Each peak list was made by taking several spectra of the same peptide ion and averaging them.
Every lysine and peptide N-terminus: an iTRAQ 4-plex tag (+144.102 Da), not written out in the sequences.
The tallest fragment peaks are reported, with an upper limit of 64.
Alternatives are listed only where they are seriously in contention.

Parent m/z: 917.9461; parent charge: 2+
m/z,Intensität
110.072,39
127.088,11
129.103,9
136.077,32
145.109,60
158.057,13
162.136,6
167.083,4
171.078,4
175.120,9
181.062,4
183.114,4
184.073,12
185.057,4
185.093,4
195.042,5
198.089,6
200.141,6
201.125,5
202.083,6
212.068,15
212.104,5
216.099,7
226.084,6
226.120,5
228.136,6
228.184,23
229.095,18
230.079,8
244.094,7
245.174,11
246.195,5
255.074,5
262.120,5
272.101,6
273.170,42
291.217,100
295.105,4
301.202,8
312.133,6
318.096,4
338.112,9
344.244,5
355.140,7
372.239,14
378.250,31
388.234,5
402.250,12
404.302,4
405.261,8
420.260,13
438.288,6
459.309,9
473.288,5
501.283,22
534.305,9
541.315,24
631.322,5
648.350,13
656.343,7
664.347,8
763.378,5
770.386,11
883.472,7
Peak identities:
- immonium Y, 136.077
- tag ion, 145.109
- a1, 245.174
- b1, 273.170
- y1, 291.217
- a2, 344.244
- b2, 372.239
- y2-H2O, 402.250
- y2, 420.260
- a3, 473.288
- b3, 501.283
- y3, 534.305
- y4-NH3, 631.322
- y4, 648.350
- b4, 664.347
- y5, 763.378
Candidates, best first:
1. QVEYFNFDNNEK, probability 0.99
Modified residues: only the fixed ones
Calculated monoisotopic mass: 1833.8777 Da
Share of listed intensity explained: 46%
Residues the ladder does not order: F5-F7

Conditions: The sample analysed here came from Plasmodium falciparum. Frag. method: HCD.